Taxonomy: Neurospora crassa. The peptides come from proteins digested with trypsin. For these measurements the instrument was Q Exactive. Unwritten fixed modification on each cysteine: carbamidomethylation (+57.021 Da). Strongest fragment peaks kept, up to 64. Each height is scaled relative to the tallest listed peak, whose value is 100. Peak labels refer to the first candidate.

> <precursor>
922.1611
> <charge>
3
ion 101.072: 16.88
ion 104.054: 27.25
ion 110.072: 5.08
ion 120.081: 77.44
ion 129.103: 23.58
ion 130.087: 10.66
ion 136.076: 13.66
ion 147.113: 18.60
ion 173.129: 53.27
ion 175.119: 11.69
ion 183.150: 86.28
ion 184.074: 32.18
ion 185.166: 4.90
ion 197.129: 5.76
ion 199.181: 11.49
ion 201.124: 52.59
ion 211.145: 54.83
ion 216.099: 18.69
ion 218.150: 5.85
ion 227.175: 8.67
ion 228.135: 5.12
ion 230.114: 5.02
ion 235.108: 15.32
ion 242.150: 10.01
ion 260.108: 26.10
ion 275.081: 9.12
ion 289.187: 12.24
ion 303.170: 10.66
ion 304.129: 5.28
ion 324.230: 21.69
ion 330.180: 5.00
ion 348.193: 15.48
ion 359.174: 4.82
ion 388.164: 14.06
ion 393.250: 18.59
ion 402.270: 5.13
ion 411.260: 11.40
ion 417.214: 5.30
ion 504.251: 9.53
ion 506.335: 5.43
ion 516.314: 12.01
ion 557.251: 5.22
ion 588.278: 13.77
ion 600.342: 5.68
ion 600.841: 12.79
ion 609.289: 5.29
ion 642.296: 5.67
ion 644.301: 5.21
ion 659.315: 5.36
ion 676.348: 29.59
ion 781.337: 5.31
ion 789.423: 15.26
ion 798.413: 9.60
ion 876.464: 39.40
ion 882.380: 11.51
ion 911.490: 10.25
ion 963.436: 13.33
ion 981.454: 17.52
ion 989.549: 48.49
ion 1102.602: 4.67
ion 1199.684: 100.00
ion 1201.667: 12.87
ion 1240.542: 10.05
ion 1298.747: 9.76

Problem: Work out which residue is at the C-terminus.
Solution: Lysine, written K.

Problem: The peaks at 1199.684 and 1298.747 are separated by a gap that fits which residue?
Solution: For a gap of 99.063, the match is valine (V), with residue mass 99.068.

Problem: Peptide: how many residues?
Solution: It contains 26 residues.

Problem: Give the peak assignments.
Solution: Q immonium (101.072), M immonium (104.054), F immonium (120.081), y1-H2O (129.103), y1-NH3 (130.087), y1 (147.113), a2 (173.129), int PI-CO (183.150), int VP (197.129), int IL-CO (199.181), b2 (201.124), int PI (211.145), y2 (218.150), int IL (227.175), int NL (228.135), int FS (235.108), int QI (242.150), int MQ (260.108), int CN (275.081), y3 (289.187), int PIL (324.230), b3-H2O (330.180), b3 (348.193), int VMQ (359.174), int ICN (388.164), y4 (402.270), int PILS (411.260), b4-H2O (417.214), b5-H2O (504.251), y5 (516.314), y11++ (600.342), b6 (609.289), y6-NH3 (659.315), y6 (676.348), y7 (789.423), y8 (876.464), b9 (882.380), b10-H2O (963.436), b10 (981.454), y9 (989.549), y11 (1199.684), b12 (1240.542), y12 (1298.747)

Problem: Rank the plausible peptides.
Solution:
1) SLFSSSASDVMQILVPILSICNLAAK, very high, 99%

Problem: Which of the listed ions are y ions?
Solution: y1, y2, y3, y4, y5, y6, y7, y8, y9, y11 and y12.

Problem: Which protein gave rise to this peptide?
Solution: Nucleolar 27S pre-rRNA processing Urb2/Npa2 C-terminal domain-containing protein (NCU06496, Q7RYH9), residues 202 to 227.